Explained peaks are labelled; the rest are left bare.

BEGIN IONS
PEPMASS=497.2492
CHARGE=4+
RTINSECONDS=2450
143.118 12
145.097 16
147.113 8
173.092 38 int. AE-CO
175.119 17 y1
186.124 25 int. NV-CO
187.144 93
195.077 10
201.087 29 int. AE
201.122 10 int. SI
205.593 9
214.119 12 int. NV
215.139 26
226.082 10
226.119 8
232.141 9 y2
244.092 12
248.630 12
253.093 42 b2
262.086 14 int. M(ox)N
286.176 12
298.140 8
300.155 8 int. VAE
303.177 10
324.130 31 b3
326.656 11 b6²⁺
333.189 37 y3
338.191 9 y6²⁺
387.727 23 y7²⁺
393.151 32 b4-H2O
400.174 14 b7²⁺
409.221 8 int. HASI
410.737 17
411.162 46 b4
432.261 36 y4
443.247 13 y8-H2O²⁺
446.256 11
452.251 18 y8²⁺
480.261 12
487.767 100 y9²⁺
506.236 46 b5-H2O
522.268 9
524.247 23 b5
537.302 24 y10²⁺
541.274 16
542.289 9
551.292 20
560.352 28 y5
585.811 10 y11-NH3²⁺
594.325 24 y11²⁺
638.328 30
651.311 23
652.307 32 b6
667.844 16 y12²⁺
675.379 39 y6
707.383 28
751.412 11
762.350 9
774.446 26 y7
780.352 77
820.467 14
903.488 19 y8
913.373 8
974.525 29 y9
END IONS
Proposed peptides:
1) DHASIQM(ox)NVAEVDKVTGR: 99%
Molecular formula: C81H136N26O30S
Calculated monoisotopic mass: 1984.9636 Da
Mass error: +2.0 ppm
Share of listed intensity explained: 62%
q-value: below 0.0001
Species: Homo sapiens
Precursor neutral mass: 1984.968 Da

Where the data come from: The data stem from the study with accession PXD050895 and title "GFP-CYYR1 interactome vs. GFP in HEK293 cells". This sample is of Homo sapiens origin. Sample conditions: strain: HEK293; material: cell lysate; extract: GFP-Trap affinity pull-down. The protease used was trypsin. The fragmentation method was HCD, and the measurements were made on Q Exactive HF-X.